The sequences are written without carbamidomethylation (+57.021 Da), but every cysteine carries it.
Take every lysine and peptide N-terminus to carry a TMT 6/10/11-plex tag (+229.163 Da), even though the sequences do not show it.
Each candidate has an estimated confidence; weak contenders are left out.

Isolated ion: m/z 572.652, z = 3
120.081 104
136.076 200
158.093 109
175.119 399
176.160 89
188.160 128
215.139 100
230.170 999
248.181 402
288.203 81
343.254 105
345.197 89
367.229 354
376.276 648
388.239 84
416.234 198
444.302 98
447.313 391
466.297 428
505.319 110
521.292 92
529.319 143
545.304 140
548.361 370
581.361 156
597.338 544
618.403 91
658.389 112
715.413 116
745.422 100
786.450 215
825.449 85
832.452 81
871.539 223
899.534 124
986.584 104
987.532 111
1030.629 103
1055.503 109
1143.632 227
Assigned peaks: y1 +K = 376.28; y2 +A = 447.31; y3 +T = 548.36; b1 +H = 367.23; b2 +V = 466.30; b3 +M = 597.34; b5 +ID = 825.45; b7 +DD = 1055.50; intact tag = 230.17
Top candidate: HVMIDDDLTAK (firm)
Modifications: only the fixed ones
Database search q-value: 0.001
Order not fixed by the main ion series: I4-D5

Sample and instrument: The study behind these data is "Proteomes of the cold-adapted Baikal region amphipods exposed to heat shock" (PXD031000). Sample conditions: organism: Eulimnogammarus verrucosus; material: whole body; mixed conditions: heat shock (24.6 °C, 24 h), control 6 °C before and after exposition, pooled reference. The protease used was trypsin. The experiment used Q Exactive as its mass spectrometer. Fragments with a clear isotope pattern were recalculated as singly charged ions.